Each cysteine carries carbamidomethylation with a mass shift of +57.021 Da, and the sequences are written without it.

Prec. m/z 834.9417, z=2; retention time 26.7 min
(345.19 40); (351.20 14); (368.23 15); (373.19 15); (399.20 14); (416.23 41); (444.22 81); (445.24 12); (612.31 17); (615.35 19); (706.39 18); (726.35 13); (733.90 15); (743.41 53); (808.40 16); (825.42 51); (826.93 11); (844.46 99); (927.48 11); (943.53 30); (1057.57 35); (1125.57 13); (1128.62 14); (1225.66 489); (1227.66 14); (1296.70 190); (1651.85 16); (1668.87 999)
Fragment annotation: a4 = 345.19; b4 = 373.19; a5 = 416.23; b5 = 444.22; y4 = 445.24; b7 = 612.31; y6 = 615.35; b8 = 726.35; y16^2 = 733.90; y8 = 743.41; b9-17 = 808.40; b9 = 825.42; y9 = 844.46; y10 = 943.53; y11 = 1057.57; b13 = 1125.57; y12 = 1128.62; y13 = 1225.66; y14 = 1296.70; prec = 1668.87
Possible sequences:
1. MAGLAPANVTGAAVAAQR 99%
Modified residues: none; Formula: C70H121N23O22S; Theoretical neutral mass: 1667.8777 Da; Precursor mass error: -5.3 ppm; Bond coverage: 11 of 17; Protein: SWIRM-domain-containing protein (PDIGIT_LOCUS7167, A0A9W4XJQ0); Specificity: one end was not made by the enzyme

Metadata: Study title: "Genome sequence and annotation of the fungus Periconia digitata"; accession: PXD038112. Taxonomy: Periconia digitata. The sample: strain: Y3 (CNCM I-4278); material: mycelium. Cleaved with trypsin. Acquired on timsTOF Pro.